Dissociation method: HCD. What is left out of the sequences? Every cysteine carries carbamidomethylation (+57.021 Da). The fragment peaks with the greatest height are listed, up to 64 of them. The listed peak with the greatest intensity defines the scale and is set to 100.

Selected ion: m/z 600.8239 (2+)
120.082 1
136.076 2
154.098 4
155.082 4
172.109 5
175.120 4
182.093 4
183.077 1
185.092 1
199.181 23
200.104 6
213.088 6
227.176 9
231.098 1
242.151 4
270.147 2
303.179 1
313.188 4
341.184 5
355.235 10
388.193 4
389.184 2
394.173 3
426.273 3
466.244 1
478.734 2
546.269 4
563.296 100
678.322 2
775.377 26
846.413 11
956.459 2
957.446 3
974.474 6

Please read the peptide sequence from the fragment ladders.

Charge 2+ and m/z 600.8239 put the neutral mass of the precursor at 1199.633 Da.

Starting from water plus a proton (19.018), the y series reads from the C-terminus:
y1 175.120: +156.102 = R
y2 303.179: +128.059 = Q
y3 466.244: +163.065 = Y
y4 563.296: +97.052 = P
y5 678.322: +115.026 = D
y6 775.377: +97.055 = P
y7 846.413: +71.036 = A
y8 974.474: +128.061 = Q
Interval from the last y ion to the full peptide (MH+): 226.17 = perhaps L/I + L/I

We read the b series from the N-terminus, starting from a proton (1.007):
b2 227.176: +226.169 = perhaps L/I + L/I
b3 355.235: +128.059 = Q
b4 426.273: +71.038 = A

Combined: <226.169>QAPDPYQR. These steps give only the mass of each gap.

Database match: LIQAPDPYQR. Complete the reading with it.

226.169 Da is LI, whose residues add up to 226.168.
Whole peptide: calculated 1199.630 Da, measured 1199.633.

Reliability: 0.99
Labelled peaks: 175.120 -> y1, 303.179 -> y2, 466.244 -> y3, 563.296 -> y4, 678.322 -> y5, 775.377 -> y6, 388.193 -> y6++, 846.413 -> y7, 974.474 -> y8, 227.176 -> b2, 355.235 -> b3, 426.273 -> b4, 546.269 -> y4-NH3, 956.459 -> y8-H2O, 957.446 -> y8-NH3, 478.734 -> y8-H2O++, 199.181 -> a2, 172.109 -> internal-QA-CO, 185.092 -> internal-PD-CO, 200.104 -> internal-QA, 213.088 -> internal-PD, 242.151 -> internal-IQ, 313.188 -> internal-IQA, 389.184 -> internal-PYQ, 136.076 -> immonium Y